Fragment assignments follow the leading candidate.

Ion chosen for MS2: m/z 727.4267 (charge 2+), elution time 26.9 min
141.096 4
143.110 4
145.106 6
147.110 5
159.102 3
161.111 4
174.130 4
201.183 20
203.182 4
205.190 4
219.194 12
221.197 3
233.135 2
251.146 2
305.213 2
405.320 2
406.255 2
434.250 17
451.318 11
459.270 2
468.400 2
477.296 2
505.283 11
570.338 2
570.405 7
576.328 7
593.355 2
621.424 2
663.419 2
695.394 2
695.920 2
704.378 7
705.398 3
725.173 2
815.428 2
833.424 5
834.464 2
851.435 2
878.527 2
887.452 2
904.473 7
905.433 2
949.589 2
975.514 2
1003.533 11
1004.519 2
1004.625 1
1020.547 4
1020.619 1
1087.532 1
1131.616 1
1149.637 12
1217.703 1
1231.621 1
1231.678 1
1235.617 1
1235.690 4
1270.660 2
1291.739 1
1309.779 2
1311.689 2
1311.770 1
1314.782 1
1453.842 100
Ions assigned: 451.32: y(1) +K(+304.21), 621.42: y(3) +AV, 878.53: y(5) +QE, 1020.62: y(7) +AA, 434.25: b(1) +(+304.21)-E, 505.28: b(2) +A, 576.33: b(3) +A, 704.38: b(4) +Q, 833.42: b(5) +E, 904.47: b(6) +A, 1003.53: b(7) +V, 815.43: b(5)-H2O, 887.45: b(6)-NH3, 406.26: a(1), 477.30: a(2), 1453.84: precursor, 305.21: tag ion
ID: (+304.21)-EAAQEAVK(+304.21)
ID confidence: secure
Error: -0.6 ppm; Backbone bonds with an ion: 7 of 7; Precursor neutral mass: 1452.839 Da; Order taken from the database: none

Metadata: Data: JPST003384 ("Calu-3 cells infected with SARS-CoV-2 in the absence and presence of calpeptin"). The sample was obtained from Homo sapiens. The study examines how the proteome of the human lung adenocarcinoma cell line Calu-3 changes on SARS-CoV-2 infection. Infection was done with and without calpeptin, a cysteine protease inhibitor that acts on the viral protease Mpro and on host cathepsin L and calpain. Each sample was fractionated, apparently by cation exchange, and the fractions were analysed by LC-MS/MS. Recorded for this sample: strain: Calu-3; material: cells. Enzymatic digestion was performed using trypsin. The instrument was TripleTOF 5600.